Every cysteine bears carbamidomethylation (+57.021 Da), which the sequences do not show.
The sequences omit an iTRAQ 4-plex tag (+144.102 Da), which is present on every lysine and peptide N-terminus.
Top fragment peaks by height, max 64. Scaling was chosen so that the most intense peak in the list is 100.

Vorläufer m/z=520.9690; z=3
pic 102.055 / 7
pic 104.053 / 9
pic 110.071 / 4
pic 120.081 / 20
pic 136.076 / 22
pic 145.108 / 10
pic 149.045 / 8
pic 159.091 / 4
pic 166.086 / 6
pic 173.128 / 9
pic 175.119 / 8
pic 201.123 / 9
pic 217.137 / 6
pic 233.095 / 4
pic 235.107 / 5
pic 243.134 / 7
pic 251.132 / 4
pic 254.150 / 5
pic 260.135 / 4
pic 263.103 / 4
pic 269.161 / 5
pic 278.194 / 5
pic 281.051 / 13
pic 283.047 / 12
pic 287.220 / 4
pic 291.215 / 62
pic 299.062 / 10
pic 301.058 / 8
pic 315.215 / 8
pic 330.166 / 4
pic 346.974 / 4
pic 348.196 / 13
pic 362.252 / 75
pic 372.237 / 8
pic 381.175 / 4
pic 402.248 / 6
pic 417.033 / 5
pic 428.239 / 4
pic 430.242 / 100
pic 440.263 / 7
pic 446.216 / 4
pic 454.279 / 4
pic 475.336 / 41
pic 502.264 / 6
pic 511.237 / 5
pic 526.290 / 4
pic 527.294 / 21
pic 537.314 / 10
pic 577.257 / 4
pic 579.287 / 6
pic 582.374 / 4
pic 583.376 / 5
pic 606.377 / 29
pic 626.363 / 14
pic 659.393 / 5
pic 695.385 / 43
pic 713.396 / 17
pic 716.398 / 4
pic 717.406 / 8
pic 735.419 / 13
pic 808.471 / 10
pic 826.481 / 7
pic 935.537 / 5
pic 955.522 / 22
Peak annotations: [(291.22, "y1"), (362.25, "y2"), (475.34, "y3"), (606.38, "y4"), (735.42, "y5"), (935.54, "y7"), (315.22, "b2"), (430.24, "b3"), (527.29, "b4"), (626.36, "b5"), (713.40, "b6"), (826.48, "b7"), (955.52, "b8"), (717.41, "y5-H2O"), (695.39, "b6-H2O"), (808.47, "b7-H2O"), (287.22, "a2"), (402.25, "a3"), (173.13, "int. SL-CO"), (201.12, "int. SL"), (243.13, "int. LE"), (330.17, "int. SLE"), (526.29, "int. PVSLE"), (102.06, "imm E"), (104.05, "imm M"), (145.11, "whole tag")]
Assignment: GIDPVSLEMLAK (prob. 99%)
Elemental formula: C64[13C]6H121N15[15N]2O20S
Precursor mass error: +1.0 ppm
Cleavages seen: 10 of 11
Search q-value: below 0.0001
Protein: T-complex protein 1 subunit zeta-2 (Cct6b, Q61390)
Residues: 296-307
Organism: Mus musculus
Order not fixed by the main ion series: G1-I2

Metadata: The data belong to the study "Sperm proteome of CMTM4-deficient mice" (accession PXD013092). The material is from Mus musculus. Sample details: material: sperm; itraq mix: Cmtm4 knockout and wild type. The peptides come from proteins digested with trypsin. Spectra were acquired on Q Exactive.